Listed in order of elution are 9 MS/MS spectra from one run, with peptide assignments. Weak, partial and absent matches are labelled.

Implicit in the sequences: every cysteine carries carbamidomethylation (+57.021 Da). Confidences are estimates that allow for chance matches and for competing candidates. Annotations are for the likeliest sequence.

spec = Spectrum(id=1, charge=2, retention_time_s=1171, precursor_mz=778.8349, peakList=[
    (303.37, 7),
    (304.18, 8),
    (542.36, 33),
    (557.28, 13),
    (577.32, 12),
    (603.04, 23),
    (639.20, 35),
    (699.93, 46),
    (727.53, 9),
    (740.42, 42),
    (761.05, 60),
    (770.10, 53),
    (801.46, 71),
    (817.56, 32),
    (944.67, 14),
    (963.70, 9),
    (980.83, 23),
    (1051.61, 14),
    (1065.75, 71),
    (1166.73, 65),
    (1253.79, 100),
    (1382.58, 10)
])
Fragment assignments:
mz,ion
304.18,y2
577.32,y5
740.42,y6
1065.75,y9
1166.73,y10
699.93,y12^2
817.56,b8
980.83,b9
1253.79,b12
1382.58,b13
770.10,prec-H2O^2
Candidate: GTMTTTHSYTGDQ[Deamidated]R, probability 0.98
Precursor mass error: -1.3 ppm
Order not shown by the fragments: G1-T2, M3-T4, T6-S8, T10-D12

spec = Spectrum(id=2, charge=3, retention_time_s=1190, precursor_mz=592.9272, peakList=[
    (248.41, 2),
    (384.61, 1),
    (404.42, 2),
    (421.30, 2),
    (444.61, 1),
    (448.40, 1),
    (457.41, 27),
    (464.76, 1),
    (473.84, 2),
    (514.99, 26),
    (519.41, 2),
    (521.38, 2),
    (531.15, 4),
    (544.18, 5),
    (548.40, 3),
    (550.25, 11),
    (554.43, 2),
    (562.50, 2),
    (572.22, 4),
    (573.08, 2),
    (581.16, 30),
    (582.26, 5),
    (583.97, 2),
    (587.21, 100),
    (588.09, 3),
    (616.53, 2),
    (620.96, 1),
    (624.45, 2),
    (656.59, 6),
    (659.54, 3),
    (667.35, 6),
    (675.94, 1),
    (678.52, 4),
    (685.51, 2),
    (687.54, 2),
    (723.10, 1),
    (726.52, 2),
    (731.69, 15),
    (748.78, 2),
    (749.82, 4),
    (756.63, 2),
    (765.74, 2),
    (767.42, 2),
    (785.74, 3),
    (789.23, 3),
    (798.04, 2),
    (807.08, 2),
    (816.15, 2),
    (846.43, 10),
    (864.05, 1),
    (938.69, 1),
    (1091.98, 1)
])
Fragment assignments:
mz,ion
457.41,y9^2
514.99,y10^2
572.22,y11^2
667.35,y12^2
731.69,y13^2
531.15,y14^3
550.25,y15^3
846.43,b7-H2O
587.21,prec-H2O^3
Candidate: EGKEW[Trp->Kynurenin]DDGAEHDGVTK, probability 0.90
Precursor mass error: -0.0 ppm
Order not shown by the fragments: G8-K16

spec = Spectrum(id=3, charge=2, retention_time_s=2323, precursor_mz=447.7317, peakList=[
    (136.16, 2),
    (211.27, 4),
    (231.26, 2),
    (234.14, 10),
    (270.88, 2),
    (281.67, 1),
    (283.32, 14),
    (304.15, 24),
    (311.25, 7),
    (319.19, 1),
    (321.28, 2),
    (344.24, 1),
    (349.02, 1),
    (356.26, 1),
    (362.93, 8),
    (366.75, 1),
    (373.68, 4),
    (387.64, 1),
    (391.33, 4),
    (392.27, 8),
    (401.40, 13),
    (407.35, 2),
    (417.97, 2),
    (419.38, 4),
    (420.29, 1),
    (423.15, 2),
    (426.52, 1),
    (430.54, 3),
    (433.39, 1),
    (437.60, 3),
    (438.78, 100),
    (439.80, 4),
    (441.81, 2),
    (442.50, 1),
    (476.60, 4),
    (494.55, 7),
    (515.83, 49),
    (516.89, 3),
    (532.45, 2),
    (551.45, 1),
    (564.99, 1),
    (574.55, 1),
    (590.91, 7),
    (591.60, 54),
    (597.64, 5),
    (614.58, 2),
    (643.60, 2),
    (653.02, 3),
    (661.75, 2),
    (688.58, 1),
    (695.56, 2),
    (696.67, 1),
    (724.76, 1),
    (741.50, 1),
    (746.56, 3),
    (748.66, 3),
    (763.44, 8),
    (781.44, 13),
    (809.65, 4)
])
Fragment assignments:
mz,ion
234.14,y2
362.93,y3
591.60,y5
781.44,y6
304.15,b2
419.38,b3
763.44,y6-H2O
401.40,b3-H2O
438.78,prec-H2O^2
420.29,b3 isotope
Candidate: IW[Trp->Kynurenin]DLESK, probability 0.90
Precursor mass error: -0.7 ppm
Order not shown by the fragments: S6-K7

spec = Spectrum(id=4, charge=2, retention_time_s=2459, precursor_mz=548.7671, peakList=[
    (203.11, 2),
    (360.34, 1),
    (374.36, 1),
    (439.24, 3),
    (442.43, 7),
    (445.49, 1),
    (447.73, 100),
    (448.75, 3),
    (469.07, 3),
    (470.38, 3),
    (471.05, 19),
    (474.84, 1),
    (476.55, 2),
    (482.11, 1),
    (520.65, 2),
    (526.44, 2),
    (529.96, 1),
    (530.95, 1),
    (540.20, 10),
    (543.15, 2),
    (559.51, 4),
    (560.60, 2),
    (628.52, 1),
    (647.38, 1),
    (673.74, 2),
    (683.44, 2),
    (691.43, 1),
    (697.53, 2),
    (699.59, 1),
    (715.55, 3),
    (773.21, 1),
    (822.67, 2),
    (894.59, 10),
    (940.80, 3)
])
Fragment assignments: no ion series assigned
Candidate: unassigned

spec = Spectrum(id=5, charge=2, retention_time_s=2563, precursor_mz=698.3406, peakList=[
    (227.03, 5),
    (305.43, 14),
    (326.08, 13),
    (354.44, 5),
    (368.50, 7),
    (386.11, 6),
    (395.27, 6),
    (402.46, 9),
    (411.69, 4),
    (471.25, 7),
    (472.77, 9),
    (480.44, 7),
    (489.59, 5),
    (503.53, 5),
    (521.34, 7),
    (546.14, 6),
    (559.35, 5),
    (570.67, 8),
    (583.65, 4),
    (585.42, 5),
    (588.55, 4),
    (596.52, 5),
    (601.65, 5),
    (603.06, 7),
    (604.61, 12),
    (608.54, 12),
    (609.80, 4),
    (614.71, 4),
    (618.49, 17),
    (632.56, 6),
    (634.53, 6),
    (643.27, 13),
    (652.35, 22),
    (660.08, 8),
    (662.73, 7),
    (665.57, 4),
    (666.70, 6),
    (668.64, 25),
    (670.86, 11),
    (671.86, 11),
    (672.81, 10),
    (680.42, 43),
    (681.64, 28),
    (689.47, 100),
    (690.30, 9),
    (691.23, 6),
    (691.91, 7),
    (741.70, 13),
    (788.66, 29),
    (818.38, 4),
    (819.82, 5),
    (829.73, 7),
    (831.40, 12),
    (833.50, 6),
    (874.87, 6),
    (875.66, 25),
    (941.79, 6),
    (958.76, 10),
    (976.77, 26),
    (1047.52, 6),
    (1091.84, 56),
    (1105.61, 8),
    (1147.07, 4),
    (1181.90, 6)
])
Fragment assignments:
mz,ion
489.59,y5
618.49,y6
788.66,y8
875.66,y9
976.77,y10
1091.84,y11
305.43,b2
521.34,b4
608.54,b5
665.57,b6
601.65,y6-NH3
958.76,y10-H2O
402.46,b3-H2O
503.53,b4-H2O
1047.52,b10-H2O
689.47,prec-H2O^2
Candidate: NW[Trp->Kynurenin]DTSGLEGTALK, probability 0.90
Precursor mass error: -0.8 ppm
Order not shown by the fragments: N1-W2, G9-K13

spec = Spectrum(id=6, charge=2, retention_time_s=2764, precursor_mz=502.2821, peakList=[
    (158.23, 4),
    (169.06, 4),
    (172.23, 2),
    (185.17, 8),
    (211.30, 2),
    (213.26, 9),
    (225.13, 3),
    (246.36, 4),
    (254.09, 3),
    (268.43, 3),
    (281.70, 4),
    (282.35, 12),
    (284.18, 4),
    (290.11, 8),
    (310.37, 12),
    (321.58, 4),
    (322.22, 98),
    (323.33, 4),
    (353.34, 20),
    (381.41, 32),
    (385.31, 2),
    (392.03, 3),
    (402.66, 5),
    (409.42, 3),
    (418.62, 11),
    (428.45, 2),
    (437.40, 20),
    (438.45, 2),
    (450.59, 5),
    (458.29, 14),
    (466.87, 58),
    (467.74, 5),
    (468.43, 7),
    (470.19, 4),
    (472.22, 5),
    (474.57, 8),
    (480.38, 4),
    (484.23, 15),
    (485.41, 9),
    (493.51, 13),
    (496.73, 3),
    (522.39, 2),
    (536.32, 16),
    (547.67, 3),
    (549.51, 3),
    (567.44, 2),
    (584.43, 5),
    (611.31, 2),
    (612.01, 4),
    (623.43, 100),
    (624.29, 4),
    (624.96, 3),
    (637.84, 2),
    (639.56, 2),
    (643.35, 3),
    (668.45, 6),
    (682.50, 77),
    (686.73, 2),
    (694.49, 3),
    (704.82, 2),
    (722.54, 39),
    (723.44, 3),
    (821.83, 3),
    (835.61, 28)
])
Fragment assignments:
mz,ion
322.22,y2
437.40,y3
536.32,y4
623.43,y5
722.54,y6
835.61,y7
418.62,y7^2
466.87,y8^2
282.35,b3
381.41,b4
468.43,b5
567.44,b6
682.50,b7
158.23,y1-NH3
549.51,b6-H2O
493.51,prec-H2O^2
438.45,y3 isotope
624.29,y5 isotope
723.44,y6 isotope
Candidate: APLVSVDFR, probability 0.99
Precursor mass error: -0.2 ppm
Order not shown by the fragments: F8-R9

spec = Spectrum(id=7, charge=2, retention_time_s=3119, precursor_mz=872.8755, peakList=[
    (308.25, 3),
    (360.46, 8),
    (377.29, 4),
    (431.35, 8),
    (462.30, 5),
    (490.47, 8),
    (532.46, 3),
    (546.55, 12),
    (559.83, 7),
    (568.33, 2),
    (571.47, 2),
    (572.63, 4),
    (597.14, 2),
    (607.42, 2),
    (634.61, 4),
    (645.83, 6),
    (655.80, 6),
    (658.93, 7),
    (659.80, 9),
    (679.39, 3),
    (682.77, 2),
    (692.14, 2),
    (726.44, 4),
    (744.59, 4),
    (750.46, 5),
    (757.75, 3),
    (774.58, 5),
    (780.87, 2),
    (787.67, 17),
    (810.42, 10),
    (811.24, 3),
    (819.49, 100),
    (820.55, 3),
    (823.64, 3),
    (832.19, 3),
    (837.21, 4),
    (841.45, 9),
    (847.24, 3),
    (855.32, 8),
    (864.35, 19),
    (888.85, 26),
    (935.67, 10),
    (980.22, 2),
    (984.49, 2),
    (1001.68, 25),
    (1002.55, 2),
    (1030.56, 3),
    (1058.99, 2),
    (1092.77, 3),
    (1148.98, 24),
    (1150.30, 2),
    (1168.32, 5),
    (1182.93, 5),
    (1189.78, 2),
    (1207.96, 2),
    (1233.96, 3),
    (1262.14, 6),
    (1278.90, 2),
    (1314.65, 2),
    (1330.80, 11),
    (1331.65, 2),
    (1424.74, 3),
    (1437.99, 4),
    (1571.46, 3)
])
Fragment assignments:
mz,ion
360.46,y4
431.35,y5
546.55,y6
659.80,y7
774.58,y8
888.85,y9
1001.68,y10
1148.98,y11
744.59,b5
1314.65,b10
726.44,b5-H2O
1424.74,b12-H2O
864.35,prec-H2O^2
1002.55,y10 isotope
Candidate: M[Dioxidation]CCLFINDLDAGAGR, probability 0.90
Precursor mass error: -0.8 ppm
Order not shown by the fragments: M1-L4, G12-R15

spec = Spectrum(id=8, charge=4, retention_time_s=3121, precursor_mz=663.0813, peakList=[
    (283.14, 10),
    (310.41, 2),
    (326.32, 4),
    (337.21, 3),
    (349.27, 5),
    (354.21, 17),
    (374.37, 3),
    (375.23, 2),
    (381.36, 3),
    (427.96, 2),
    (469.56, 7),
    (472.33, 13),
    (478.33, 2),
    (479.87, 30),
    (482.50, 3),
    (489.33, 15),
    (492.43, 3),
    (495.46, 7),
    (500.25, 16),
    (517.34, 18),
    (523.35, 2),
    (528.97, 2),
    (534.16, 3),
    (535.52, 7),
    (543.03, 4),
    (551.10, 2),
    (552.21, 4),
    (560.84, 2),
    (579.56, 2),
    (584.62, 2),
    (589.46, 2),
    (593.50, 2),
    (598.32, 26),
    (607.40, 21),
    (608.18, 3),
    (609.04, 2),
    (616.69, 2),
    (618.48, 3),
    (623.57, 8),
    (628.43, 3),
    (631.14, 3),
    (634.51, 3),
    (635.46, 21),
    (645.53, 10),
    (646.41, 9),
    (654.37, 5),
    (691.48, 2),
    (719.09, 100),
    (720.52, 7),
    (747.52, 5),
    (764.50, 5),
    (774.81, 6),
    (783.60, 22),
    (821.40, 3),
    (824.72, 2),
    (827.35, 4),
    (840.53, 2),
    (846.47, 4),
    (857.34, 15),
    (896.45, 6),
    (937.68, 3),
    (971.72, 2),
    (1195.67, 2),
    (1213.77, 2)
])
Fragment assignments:
mz,ion
618.48,y6
719.09,y13^2
479.87,y13^3
783.60,y14^2
857.34,y15^2
635.46,y16^3
747.52,b8
374.37,b8^2
937.68,b9
1213.77,b11
607.40,b11^2
337.21,b4-H2O
598.32,b11-H2O^2
Candidate: IGIAHSPAW[Trp->Kynurenin]FEPQDLEHVGGSIER, probability 0.40

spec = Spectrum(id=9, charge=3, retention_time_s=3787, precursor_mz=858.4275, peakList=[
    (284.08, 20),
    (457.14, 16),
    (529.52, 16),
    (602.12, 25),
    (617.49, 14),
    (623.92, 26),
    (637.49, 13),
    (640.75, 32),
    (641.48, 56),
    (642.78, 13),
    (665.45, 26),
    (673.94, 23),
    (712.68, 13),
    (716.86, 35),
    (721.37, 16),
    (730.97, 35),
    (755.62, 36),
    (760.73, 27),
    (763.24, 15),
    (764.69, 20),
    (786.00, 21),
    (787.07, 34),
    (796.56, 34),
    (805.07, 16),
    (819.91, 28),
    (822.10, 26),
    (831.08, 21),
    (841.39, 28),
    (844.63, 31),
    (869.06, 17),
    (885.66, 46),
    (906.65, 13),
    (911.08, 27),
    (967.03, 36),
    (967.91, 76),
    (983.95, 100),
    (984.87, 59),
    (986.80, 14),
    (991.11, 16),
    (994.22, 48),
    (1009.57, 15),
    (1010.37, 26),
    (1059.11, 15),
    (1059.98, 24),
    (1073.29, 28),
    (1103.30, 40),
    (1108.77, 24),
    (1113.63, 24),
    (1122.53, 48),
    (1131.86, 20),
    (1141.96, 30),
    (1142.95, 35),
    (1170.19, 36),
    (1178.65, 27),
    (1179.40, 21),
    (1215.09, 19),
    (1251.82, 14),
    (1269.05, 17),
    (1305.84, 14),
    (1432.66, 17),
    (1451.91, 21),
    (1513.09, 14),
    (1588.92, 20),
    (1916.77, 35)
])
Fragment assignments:
mz,ion
640.75,y6
755.62,y7
983.95,y9
1141.96,y11
641.48,b6
885.66,b8
986.80,b9
529.52,b10^2
1432.66,b13
716.86,b13^2
760.73,b14^2
967.91,b18^2
1178.65,b22^2
787.07,b15-H2O^2
844.63,b16-H2O^2 or y16^2
984.87,y9 isotope
Candidate: GHDM[Oxidation]LAPFTAGW[Trp->Kynurenin]QSADLDPLVIAK, probability 0.35

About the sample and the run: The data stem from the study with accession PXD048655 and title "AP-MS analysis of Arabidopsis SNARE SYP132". Species of origin: Arabidopsis thaliana. Sample details: material: plasma membrane fraction, GFP-trap co-immunoprecipitate. Enzyme: trypsin. Fragmentation: CID; instrument: LTQ Orbitrap Elite. Low-resolution MS/MS; allow 0.5 m/z on fragment masses.